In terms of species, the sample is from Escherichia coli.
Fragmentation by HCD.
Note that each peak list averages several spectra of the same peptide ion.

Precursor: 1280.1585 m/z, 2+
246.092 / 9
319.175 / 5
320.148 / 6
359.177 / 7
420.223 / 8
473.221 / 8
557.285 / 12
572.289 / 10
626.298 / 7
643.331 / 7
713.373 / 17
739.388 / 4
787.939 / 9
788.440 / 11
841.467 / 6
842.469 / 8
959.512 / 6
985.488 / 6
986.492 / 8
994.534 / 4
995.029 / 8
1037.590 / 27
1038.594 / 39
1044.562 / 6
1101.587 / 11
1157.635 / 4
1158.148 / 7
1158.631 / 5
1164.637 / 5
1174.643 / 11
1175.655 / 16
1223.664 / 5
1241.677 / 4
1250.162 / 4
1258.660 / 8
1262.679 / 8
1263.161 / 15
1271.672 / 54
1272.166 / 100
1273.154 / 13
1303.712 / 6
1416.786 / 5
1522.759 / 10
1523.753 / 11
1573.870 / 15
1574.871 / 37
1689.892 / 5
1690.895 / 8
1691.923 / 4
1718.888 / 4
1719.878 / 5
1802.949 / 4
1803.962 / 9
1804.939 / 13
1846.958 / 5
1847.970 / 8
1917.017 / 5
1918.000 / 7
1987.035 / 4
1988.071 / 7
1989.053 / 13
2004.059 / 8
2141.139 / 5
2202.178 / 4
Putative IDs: {"NMINVALNN[Deamidated]GTLQ[Deamidated]HPVKGVHTGSR": "75%", "NMINVALN[Deamidated]N[Deamidated]GTLQHPVKGVHTGSR": "20%"}
Organism: Escherichia coli
Annotated peaks, taking the likeliest candidate:
mz,ion
319.175,y3
420.223,y4
557.285,y5
713.373,y7
841.467,y8
1037.590,y10
1174.643,y11
1303.712,y12
1416.786,y13
1574.871,y15
787.939,y15^2
1689.892,y16
1803.962,y17
1917.017,y18
1988.071,y19
994.534,y19^2
1157.635,y22^2
246.092,b2
359.177,b3
473.221,b4
572.289,b5
643.331,b6
985.488,b9
1522.759,b14
1718.888,b16
1846.958,b17
626.298,b6-NH3
739.388,b7-NH3
1690.895,a16
1271.672,precursor-NH3^2
788.440,y15^2+i
995.029,y19^2+i
1158.148,y22^2+i
1158.631,y22^2+2i
1175.655,y11+i
1272.166,precursor-NH3^2+i
1523.753,b14+i
1691.923,a16+i
1719.878,b16+i
1804.939,y17+i
1847.970,b17+i
1918.000,y18+i
1989.053,y19+i